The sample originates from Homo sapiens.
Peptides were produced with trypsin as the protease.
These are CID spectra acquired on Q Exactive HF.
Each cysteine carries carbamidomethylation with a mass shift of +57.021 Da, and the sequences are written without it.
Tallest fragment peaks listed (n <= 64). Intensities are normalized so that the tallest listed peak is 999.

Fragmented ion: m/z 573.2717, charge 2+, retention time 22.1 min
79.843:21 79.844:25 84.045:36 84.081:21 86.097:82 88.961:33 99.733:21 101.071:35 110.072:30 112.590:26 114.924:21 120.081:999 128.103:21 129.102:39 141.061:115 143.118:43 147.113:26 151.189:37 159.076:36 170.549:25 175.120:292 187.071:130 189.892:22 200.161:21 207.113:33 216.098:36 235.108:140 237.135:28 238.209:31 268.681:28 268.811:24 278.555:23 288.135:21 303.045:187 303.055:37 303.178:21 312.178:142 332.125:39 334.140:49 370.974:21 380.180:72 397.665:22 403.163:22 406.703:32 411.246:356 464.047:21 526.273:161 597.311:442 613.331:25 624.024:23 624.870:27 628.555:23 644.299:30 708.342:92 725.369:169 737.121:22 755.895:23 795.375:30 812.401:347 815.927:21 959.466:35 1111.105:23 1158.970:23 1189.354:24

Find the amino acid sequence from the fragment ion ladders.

Taking the precursor at m/z 573.2717 with its charge of 2+, we get a neutral mass of 1144.529 Da.

Reading from the C-terminal end, the y series starts at water plus a proton (19.018):
y1 175.120: +156.102 = R
y2 312.178: +137.058 = H
y3 411.246: +99.068 = V
y4 526.273: +115.027 = D
y5 597.311: +71.038 = A
y6 725.369: +128.058 = Q
y7 812.401: +87.032 = S
y8 959.466: +147.065 = F
Gap from the last y ion to MH+: 186.07 = a gap that could be W, or A + D, or E + G

b series | from N-terminus | start H+ (1.007):
b ion 187.071: +186.064 = a gap that could be W, or A + D, or E + G
b ion 334.140: +147.069 = F

Sequence with mass gaps: [186.064 Da]FSQADVHR.

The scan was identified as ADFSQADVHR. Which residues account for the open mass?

Gap 186.064 -> AD (186.064)
Calculated mass 1144.526 Da; observed 1144.529 Da.

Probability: 99%
Fragment annotation:
175.12  y1
312.18  y2
411.25  y3
526.27  y4
597.31  y5
725.37  y6
812.40  y7
406.70  y7++
959.47  y8
187.07  b2
334.14  b3
708.34  y6-NH3
795.38  y7-NH3
403.16  b4-H2O
159.08  a2
207.11  FS-CO internal
216.10  SQ internal
235.11  FS internal
237.14  VH internal
84.05  immonium Q-NH3
101.07  immonium Q
110.07  immonium H
120.08  immonium F